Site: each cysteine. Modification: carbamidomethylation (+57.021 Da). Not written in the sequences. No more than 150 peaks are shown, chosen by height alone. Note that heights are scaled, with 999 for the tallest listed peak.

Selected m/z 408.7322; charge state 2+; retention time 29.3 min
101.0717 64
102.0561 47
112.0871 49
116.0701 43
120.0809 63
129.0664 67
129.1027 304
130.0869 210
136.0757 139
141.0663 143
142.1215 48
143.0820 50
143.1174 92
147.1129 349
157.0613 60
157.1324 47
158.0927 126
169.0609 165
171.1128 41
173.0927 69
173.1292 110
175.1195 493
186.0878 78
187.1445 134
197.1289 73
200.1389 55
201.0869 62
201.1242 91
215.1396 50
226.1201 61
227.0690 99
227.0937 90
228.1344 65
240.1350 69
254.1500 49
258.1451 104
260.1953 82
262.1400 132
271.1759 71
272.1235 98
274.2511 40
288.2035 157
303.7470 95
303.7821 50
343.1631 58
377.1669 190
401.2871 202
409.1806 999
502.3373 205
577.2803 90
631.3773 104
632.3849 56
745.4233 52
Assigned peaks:
- y1+ +R, 175.1195
- y2+ +L, 288.2035
- y3+ +L, 401.2871
- y4+ +T, 502.3373
- y5+ +E, 631.3773
- y6+ +N, 745.4233
- b2+ +AN, 186.0878
- y2-NH3+, 271.1759
- b2-NH3+, 169.0609
- a2+, 158.0927
- immonium E, 102.0561
- immonium R-NH3, 112.0871
- y5+ 13C, 632.3849
Best match: ANETLLR (prob. 0.99)
Mods: none
Theoretical neutral mass: 815.4501 Da
Mass error: -0.3 ppm
Explained intensity: 28%
Cleavages seen: 6 of 6
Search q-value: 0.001

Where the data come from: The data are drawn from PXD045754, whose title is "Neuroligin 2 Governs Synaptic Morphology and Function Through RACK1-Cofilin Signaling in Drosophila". Organism of origin: Drosophila melanogaster. Recorded for this sample: extract: affinity pull-down. The digest was prepared with trypsin. MS instrument: Q Exactive | fragmentation: HCD.